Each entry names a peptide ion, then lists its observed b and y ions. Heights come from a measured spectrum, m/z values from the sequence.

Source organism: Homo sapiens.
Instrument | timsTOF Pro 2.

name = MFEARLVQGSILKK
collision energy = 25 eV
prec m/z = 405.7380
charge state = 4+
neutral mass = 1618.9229
Product m/z, Relative, label
275.208, 37, y2
294.708, 90, y5(2+)
388.292, 28, y3
501.376, 67, y4
588.408, 29, y5
606.893, 68, y11(2+)
645.429, 50, y6
671.414, 100, y12(2+)
748.381, 24, b6
773.488, 26, y7
847.449, 39, b7
985.640, 20, y9
1032.530, 16, b9

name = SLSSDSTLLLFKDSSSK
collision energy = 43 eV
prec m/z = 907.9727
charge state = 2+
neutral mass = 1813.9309
Product m/z, Relative, label
288.155, 48, b3
523.236, 20, y5
577.246, 56, b6
651.331, 52, y6
678.294, 38, b7
791.378, 24, b8
798.399, 49, y7
904.462, 100, b9
911.483, 23, y8
1017.546, 30, b10
1137.651, 25, y10
1238.699, 41, y11
1325.731, 34, y12
1614.822, 29, y15

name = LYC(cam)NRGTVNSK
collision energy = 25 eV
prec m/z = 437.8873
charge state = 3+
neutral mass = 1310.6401
Product m/z, Relative, label
348.188, 57, y3
438.238, 72, y8(2+)
518.254, 61, y9(2+)
599.785, 100, y10(2+)
875.469, 7, y8

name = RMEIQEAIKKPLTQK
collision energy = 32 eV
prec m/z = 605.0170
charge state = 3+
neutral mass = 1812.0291
Product m/z, Relative, label
329.671, 61, b5(2+)
376.219, 27, y3
394.192, 51, b6(2+)
417.191, 34, b3
421.777, 33, y7(2+)
478.319, 52, y8(2+)
513.837, 19, y9(2+)
530.276, 25, b4
586.356, 36, y5
614.348, 100, b10(2+)
658.334, 16, b5
714.451, 33, y6
719.416, 27, b12(2+)
769.940, 36, b13(2+)
787.377, 24, b6
833.969, 37, b14(2+)
842.546, 43, y7
858.414, 25, b7
971.498, 45, b8
1026.667, 11, y9
1099.593, 32, b9

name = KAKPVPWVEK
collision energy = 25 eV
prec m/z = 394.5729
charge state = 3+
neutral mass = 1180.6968
Product m/z, Relative, label
328.234, 100, b3
375.224, 93, y3
524.355, 42, b5
561.303, 53, y4
658.356, 55, y5
757.424, 37, y6
807.488, 34, b7
854.477, 69, y7

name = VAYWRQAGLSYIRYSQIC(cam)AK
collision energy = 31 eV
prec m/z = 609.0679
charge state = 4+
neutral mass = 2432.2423
Product m/z, Relative, label
378.181, 73, y3
466.741, 100, b8(2+)
491.265, 86, y4
566.799, 20, b10(2+)
651.337, 79, y10(2+)
694.853, 76, y11(2+)
706.355, 43, y6
751.395, 32, y12(2+)
779.906, 79, y13(2+)
804.415, 33, b6
815.424, 74, y14(2+)
869.419, 76, y7
875.452, 74, b7
932.474, 76, b8
972.000, 37, b16(2+)
1025.520, 34, y8

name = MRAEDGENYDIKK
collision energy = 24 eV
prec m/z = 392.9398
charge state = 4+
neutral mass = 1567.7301
Product m/z, Relative, label
288.149, 65, b2
388.292, 56, y3
452.185, 75, b8(2+)
488.229, 100, b4
660.277, 43, b6
666.382, 72, y5
780.425, 14, y6
789.320, 55, b7
966.489, 46, y8

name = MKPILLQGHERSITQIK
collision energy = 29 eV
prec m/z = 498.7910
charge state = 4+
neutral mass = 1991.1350
Product m/z, Relative, label
260.197, 10, y2
357.195, 20, b3
388.255, 18, y3
423.264, 14, y7(2+)
470.280, 16, b4
487.785, 13, y8(2+)
489.303, 21, y4
556.315, 23, y9(2+)
574.318, 22, b10(2+)
583.364, 11, b5
584.825, 73, y10(2+)
602.387, 14, y5
648.855, 62, y11(2+)
652.369, 18, b11(2+)
689.419, 15, y6
696.448, 4, b6
705.397, 100, y12(2+)
761.939, 100, y13(2+)
802.951, 12, b14(2+)
818.481, 40, y14(2+)
845.520, 16, y7
867.007, 24, y15(2+)
974.563, 9, y8
1111.622, 11, y9
1168.643, 3, y10
1296.702, 16, y11
1409.786, 9, y12